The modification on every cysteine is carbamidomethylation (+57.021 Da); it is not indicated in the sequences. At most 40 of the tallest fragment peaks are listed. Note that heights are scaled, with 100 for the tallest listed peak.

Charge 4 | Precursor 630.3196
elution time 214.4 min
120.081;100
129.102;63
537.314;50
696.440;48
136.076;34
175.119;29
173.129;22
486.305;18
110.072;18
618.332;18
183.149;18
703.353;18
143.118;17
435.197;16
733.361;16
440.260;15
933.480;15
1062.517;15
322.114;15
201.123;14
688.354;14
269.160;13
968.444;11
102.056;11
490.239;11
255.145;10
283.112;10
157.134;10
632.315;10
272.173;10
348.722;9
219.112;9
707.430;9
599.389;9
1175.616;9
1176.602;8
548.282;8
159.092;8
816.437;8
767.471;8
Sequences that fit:
1. M(ox)YEEFLSKVSILESLDKWER | 0.90
Modifications: oxidation on M1
Monoisotopic mass: 2517.2461 Da
Backbone bonds with an ion: 8 of 19
Protein: cAMP-dependent protein kinase type I-alpha regulatory subunit (PRKAR1A, P10644)
Residues: 245-264
Taxon: Homo sapiens
What each peak is: 175.12 y1 +R | 490.24 y3 +WE | 618.33 y4 +K | 733.36 y5 +D | 933.48 y7 +SL | 1062.52 y8 +E | 1175.62 y9 +L | 688.35 y11^2 +SI | 283.11 a2 | 102.06 E immonium | 120.08 F immonium | 136.08 Y immonium | 159.09 W immonium

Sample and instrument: The biological material was derived from Homo sapiens. Recorded for this sample: material: primary fibroblasts; treatment: interleukin 1-beta; extract: cytoplasmic fraction; method: Q Exactive, data-dependent, label-free. The protein sample was treated with trypsin for digestion. Fragment ions were generated by HCD.